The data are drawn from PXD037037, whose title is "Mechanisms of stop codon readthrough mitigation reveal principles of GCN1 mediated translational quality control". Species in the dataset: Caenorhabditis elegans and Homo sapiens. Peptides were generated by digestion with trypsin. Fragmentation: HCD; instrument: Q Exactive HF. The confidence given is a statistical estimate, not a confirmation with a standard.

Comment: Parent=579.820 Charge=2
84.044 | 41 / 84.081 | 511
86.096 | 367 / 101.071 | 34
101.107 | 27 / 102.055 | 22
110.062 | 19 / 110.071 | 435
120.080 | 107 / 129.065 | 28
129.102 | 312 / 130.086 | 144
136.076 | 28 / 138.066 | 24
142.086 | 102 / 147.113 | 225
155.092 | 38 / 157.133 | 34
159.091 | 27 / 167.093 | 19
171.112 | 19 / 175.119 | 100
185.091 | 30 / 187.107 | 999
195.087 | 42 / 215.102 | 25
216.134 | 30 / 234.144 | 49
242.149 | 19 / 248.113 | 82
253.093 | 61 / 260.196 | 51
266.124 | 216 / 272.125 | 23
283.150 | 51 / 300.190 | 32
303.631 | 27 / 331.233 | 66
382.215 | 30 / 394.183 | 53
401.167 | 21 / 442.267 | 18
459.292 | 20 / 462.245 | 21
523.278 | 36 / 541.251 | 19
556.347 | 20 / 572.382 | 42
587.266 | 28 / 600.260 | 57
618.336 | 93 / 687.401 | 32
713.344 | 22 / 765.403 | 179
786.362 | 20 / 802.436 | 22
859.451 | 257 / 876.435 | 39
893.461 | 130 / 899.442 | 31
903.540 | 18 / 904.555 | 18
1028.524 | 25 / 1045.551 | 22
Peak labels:
84.044 → Q-NH3 immonium
84.081 → K-NH3 immonium
86.096 → L/I immonium
101.071 → Q immonium
101.107 → K immonium
129.102 → y1-H2O
130.086 → y1-NH3
147.113 → y1
260.196 → y2
300.190 → b2
331.233 → y3
401.167 → int(GDDL)
442.267 → y4-NH3
459.292 → y4
523.278 → y9++
572.382 → y5
587.266 → b5
687.401 → y6
802.436 → y7
859.451 → y8
899.442 → b8
1028.524 → y9-NH3
1045.551 → y9
Proposed peptides:
1) LK(cm)GDDLQAIK, probability 75%
Observed mass: 1157.625 Da